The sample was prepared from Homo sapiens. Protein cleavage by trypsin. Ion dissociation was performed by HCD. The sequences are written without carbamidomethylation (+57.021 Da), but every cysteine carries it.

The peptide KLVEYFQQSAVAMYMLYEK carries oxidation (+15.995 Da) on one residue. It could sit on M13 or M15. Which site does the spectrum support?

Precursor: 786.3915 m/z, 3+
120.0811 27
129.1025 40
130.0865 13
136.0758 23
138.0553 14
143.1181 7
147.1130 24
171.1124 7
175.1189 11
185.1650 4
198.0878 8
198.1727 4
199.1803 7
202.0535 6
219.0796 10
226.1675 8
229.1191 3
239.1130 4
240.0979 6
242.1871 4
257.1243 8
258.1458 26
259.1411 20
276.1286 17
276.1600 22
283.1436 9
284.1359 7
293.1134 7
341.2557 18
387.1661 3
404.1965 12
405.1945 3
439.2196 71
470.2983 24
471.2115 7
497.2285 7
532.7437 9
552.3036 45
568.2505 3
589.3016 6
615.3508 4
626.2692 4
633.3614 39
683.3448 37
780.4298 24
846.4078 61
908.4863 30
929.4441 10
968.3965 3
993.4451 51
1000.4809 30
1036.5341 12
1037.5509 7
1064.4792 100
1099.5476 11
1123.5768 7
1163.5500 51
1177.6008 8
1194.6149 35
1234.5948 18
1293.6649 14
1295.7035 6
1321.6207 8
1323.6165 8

Localized to M13: KLVEYFQQSAVAM(+15.99)YMLYEK. Judged by y5 at 683.3448 and y6 at 846.4078, the fit is to M13 and not to M15.

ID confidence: 99%
Peak labels: 120.0811: imm(F) | 129.1025: y1-H2O | 130.0865: y1-NH3 | 136.0758: imm(Y) | 143.1181: AV-CO internal | 147.1130: y1 | 171.1124: AV internal | 219.0796: AM(+15.99) internal | 229.1191: VE internal | 242.1871: b2 | 257.1243: QQ internal | 258.1458: y2-H2O | 293.1134: EY internal | 341.2557: b3 | 404.1965: FQQ internal | 439.2196: y3 | 470.2983: b4 | 497.2285: y7++ | 532.7437: y8++ | 552.3036: y4 | 589.3016: b10-NH3++ | 615.3508: b5-H2O | 633.3614: b5 | 683.3448: y5 | 780.4298: b6 | 846.4078: y6 | 908.4863: b7 | 929.4441: y7-CH4SO | 993.4451: y7 | 1000.4809: y8-CH4SO | 1064.4792: y8 | 1099.5476: y9-CH4SO | 1123.5768: b9 | 1163.5500: y9 | 1177.6008: b10-NH3 | 1194.6149: b10 | 1234.5948: y10 | 1321.6207: y11